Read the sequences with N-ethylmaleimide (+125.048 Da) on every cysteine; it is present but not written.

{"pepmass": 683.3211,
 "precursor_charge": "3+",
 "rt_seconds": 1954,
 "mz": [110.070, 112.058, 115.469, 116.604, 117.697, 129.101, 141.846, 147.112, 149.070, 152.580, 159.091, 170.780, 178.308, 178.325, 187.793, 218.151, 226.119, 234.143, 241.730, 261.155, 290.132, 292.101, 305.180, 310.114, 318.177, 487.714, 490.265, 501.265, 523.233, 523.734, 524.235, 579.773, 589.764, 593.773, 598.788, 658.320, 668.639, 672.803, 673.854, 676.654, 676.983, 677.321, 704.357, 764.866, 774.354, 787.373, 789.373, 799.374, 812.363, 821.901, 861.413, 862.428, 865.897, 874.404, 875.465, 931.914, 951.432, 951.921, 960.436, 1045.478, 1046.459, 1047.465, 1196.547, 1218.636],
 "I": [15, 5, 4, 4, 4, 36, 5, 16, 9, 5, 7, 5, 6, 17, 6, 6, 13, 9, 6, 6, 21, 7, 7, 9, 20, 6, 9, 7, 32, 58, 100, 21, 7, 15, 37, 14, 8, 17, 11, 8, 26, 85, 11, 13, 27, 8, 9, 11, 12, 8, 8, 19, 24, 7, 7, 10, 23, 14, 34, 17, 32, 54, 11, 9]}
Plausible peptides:
1. KGDTVTM(ox)HYHGTLASN(deam)GNK [60%]
2. KGDTVTMHYH(ox)GTLASN(deam)GNK [25%]
3. KGDTVTMH(ox)YHGTLASN(deam)GNK [10%]
The doubt is over which residue is modified.
Ion assignments (top candidate): 147.112 y1+; 261.155 y2+; 318.177 y3+; 704.357 y7+; 862.428 y9+; 774.354 y14++; 874.404 y16++; 931.914 y17++; 960.436 y18++; 501.265 b5+; 593.773 b10++; 672.803 b12++; 764.866 b14++; 865.897 b16++; 951.432 b18++; 129.101 y1-H2O+; 951.921 y18-NH3++; 799.374 b15-H2O++; 677.321 parent-H2O+++; 110.070 H immonium

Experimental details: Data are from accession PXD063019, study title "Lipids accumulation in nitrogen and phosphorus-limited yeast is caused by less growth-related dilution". The study's record names Yarrowia lipolytica and Rhodotorula toruloides. Experimental condition: strain: IFO0880; material: cells; method: label-free data-dependent acquisition, Orbitrap Fusion Lumos. Peptides were generated by digestion with trypsin. Fragmentation used: HCD.